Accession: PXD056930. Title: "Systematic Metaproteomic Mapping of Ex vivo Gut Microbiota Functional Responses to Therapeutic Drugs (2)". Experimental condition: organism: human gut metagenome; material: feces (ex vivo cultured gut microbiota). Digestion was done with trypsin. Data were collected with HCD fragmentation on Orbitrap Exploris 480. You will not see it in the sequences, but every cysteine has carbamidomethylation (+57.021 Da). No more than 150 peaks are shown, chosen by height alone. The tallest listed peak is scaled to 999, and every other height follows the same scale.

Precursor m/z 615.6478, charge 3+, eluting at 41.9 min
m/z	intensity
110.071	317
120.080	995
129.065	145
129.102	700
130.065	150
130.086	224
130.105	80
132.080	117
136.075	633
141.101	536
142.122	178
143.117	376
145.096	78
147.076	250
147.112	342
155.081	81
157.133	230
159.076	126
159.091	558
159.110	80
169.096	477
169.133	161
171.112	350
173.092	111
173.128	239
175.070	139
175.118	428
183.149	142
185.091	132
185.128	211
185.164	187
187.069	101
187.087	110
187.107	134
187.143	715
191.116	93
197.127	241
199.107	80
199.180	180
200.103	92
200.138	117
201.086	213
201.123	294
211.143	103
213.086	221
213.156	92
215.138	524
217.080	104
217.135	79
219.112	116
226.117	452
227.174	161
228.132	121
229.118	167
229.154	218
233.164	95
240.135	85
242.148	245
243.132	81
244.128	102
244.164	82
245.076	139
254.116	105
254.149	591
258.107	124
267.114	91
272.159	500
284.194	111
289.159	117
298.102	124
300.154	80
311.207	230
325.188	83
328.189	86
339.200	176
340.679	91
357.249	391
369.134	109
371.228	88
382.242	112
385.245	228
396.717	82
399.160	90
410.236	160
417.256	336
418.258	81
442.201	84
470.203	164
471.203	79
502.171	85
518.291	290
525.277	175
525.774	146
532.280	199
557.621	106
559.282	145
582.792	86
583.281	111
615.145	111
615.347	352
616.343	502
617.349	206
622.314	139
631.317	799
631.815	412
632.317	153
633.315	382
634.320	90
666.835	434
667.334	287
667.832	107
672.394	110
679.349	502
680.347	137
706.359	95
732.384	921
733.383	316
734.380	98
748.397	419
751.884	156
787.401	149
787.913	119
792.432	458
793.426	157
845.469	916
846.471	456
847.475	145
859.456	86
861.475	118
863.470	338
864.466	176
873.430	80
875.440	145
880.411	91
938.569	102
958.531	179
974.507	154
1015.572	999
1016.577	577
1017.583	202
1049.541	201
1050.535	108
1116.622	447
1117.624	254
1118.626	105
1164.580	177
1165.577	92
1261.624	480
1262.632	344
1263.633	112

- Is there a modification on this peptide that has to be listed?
  No reportable modification.

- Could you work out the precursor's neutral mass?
  From (m/z − 1.00728) × 3 we get 1843.922 Da.

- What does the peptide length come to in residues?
  18 amino acid residues.

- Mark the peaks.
  120.080 = F immonium | 147.076 = a2 | 159.091 = W immonium | 175.070 = b2 | 175.118 = y1 | 226.117 = internal PAG | 242.148 = internal AGI | 244.128 = a3 | 254.116 = b3-H2O | 289.159 = y3 | 339.200 = internal PAGI | 396.717 = y7²⁺ | 410.236 = internal PAGIA | 417.256 = y4 | 418.258 = y4 13C | 470.203 = internal APDW | 471.203 = internal APDW 13C | 525.277 = y9²⁺ | 525.774 = y9²⁺ 13C | 532.280 = y5 | 557.621 = y16³⁺ | 582.792 = y10²⁺ | 583.281 = internal PDWAL | 622.314 = y11-H2O²⁺ | 631.317 = y11²⁺ | 631.815 = y11²⁺ 13C | 632.317 = y11²⁺ 13C2 | 666.835 = y12²⁺ | 667.334 = y12²⁺ 13C | 667.832 = y12²⁺ 13C2 | 679.349 = y6 | 680.347 = y6 13C | 751.884 = y14²⁺ | 787.401 = y15²⁺ | 792.432 = y7 | 863.470 = y8 | 1049.541 = y9 | 1164.580 = y10 | 1165.577 = y10 13C | 1261.624 = y11 | 1262.632 = y11 13C | 1263.633 = y11 13C2

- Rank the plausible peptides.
  SSPAGIAPDWALFDKGGR
Confidence: confident
Next best: none close